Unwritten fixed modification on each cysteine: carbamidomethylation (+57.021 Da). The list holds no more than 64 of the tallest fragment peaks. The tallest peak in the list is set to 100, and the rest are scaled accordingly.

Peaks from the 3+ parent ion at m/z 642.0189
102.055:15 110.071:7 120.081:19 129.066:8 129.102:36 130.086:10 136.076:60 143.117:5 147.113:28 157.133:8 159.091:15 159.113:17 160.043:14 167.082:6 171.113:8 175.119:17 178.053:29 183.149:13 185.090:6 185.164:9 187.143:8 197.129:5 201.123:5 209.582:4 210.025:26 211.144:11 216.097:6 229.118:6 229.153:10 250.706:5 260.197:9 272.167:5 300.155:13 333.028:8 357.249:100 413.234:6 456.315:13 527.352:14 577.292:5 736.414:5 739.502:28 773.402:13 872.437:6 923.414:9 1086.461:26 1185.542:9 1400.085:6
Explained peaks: y1 147.113; y2 260.197; y3 357.249; y4 456.315; y5 527.352; y7 739.502; b2 129.066; b3 216.097; b9 923.414; b10 1086.461; b11 1185.542; y1-18 129.102; y1-17 130.086; AV-28 internal 143.117; AV internal 171.113; PL-28 internal 183.149; VP internal 197.129; PL internal 211.144; imm. E 102.055; imm. Y 136.076
Ranking:
1) AGSETYKADYVVLAVPLK (confident, 99%)
Molecular formula: C89H142N20O27; Theoretical neutral mass: 1923.0353 Da; Precursor mass error: -0.2 ppm; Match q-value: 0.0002; Order not shown by the fragments: A1-G2, E4-D9, V12-L13

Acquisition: Digestion protease: trypsin. The spectra were recorded on Orbitrap Fusion. The software merged each recognised isotope cluster into one peak at charge 1.